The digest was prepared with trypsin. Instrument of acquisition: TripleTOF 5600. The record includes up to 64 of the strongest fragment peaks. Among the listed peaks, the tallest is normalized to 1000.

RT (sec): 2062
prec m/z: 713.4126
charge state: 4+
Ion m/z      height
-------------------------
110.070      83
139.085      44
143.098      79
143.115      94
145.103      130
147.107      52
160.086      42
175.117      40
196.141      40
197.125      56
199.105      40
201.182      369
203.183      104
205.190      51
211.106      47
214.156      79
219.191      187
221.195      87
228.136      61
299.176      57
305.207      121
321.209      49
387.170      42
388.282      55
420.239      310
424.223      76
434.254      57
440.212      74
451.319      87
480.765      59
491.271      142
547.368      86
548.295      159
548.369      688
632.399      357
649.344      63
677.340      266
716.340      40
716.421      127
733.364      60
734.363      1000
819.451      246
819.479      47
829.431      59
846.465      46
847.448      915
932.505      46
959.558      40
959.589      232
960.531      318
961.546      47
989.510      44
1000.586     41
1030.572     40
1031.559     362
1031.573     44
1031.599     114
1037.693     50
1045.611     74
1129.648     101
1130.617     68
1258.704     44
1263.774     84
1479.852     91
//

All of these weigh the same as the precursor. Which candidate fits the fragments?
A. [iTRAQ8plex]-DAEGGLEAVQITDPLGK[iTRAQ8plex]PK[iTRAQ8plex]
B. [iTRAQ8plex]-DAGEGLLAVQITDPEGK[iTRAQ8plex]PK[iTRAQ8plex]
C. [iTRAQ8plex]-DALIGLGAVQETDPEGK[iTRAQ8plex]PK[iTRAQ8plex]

Chosen: B ([iTRAQ8plex]-DAGEGLLAVQITDPEGK[iTRAQ8plex]PK[iTRAQ8plex]). Count of matched b and y ions: 8 for A, 16 for B and 8 for C.

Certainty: 99%
Peak labels: b5+ (734.363), b6+ (847.448), y2+ (548.369), y6++ (632.399), b7+ (960.531), b1+ (420.239), b4+ (677.340), a6+ (819.451), b3+ (548.295), b2+ (491.271), int(PEGK[iTRAQ8plex]) (716.421), y8+ (1479.852), y1+ (451.319), y6+ (1263.774), b9+ (1130.617), a4+ (649.344), int(VQ) (228.136), b6-H2O+ (829.431), y4+ (1037.693), b8+ (1031.573), b10+ (1258.704), b5-H2O+ (716.340)